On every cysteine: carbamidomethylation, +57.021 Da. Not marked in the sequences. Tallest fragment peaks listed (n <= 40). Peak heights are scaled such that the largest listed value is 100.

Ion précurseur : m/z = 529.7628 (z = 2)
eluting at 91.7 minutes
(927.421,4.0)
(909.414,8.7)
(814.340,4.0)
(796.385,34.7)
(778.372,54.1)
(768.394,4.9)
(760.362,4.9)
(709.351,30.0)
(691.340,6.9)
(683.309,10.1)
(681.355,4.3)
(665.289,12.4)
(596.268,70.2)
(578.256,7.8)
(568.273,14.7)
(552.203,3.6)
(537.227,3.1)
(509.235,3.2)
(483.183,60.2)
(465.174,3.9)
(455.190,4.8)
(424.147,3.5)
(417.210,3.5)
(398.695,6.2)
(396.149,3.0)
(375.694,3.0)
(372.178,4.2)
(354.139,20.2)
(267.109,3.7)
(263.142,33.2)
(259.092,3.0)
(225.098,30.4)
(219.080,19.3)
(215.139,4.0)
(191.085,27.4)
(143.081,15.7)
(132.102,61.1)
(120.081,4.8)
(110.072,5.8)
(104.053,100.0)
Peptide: SHEEILSML (75%); alternatively SHEEIISML (25%)
Measured neutral mass: 1057.511 Da
Peaks accounted for (first sequence):
ion	m/z
imm(M)	104.053
imm(H)	110.072
y1	132.102
internal-SM-CO	191.085
internal-SM	219.080
b2	225.098
internal-EE	259.092
y2	263.142
internal-HE	267.109
b3	354.139
internal-EEI	372.178
internal-HEE	396.149
b7 2+	398.695
a4	455.190
b4-H2O	465.174
b4	483.183
internal-HEEI	509.235
a5	568.273
b5-H2O	578.256
b5	596.268
a6	681.355
b6-H2O	691.340
b6	709.351
b7-H2O	778.372
b7	796.385
b8-H2O	909.414
b8	927.421

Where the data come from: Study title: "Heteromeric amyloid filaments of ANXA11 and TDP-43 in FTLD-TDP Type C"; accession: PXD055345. Organism of origin: Homo sapiens. The digesting enzyme was chymotrypsin. Instrument: Q Exactive Plus; fragmentation: HCD.